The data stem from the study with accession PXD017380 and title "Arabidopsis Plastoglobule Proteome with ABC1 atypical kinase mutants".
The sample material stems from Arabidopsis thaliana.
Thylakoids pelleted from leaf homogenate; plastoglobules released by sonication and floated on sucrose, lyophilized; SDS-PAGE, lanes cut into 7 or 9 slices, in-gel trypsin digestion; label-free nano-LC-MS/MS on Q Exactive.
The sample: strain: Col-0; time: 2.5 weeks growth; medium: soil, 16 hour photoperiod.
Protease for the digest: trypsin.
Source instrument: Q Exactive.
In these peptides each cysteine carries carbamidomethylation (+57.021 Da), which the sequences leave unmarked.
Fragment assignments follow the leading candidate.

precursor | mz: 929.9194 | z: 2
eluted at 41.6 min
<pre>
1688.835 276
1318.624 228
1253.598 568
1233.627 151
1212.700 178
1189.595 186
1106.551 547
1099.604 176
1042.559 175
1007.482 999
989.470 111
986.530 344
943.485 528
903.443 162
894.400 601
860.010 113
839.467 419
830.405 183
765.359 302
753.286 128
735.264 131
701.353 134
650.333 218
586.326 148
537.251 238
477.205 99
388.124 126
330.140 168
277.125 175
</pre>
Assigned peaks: 1007.482 = y8, 894.400 = y7, 1253.598 = y10, 1106.551 = y9, 943.485 = y8-64, 765.359 = y6, 537.251 = y4, 650.333 = y5, 1189.595 = y10-64, 830.405 = y7-64, 277.125 = b2, 1042.559 = y9-64, 330.140 = b3-18, 735.264 = b6-18, 753.286 = b6, 989.470 = y8-18, 477.205 = b4
First choice: EFAEEM(ox)VLEDISM(ox)QR
P(correct): 0.99
Calculated mass: 1857.8125 Da | Precursor mass error: +6.3 ppm | Explained intensity: 69% | Bond coverage: 9 of 14 | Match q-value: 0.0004